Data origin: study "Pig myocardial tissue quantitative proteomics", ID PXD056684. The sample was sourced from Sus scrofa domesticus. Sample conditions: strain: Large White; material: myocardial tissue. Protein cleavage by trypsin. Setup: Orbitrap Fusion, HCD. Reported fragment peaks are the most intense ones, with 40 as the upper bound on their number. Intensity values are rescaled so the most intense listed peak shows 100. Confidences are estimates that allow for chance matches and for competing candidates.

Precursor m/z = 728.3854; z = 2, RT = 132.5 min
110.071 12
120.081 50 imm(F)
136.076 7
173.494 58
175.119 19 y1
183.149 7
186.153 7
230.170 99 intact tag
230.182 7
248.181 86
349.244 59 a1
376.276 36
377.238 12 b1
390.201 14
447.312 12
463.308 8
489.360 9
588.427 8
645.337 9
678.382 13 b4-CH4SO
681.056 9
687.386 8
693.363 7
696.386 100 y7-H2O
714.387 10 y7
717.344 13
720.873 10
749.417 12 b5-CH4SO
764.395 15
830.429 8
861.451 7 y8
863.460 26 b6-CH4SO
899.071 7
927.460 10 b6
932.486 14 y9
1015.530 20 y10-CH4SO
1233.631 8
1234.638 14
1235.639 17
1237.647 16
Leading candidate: [+229.1629]-FM[+15.9949]AFANPLSGR
Match probability: 99%
Formula: C63[13C]4H103N16[15N]O17S
Error: +1.3 ppm
Explained intensity: 52%
Measured neutral mass: 1454.756 Da
Residues the ladder does not order: A5-N6, P7-G10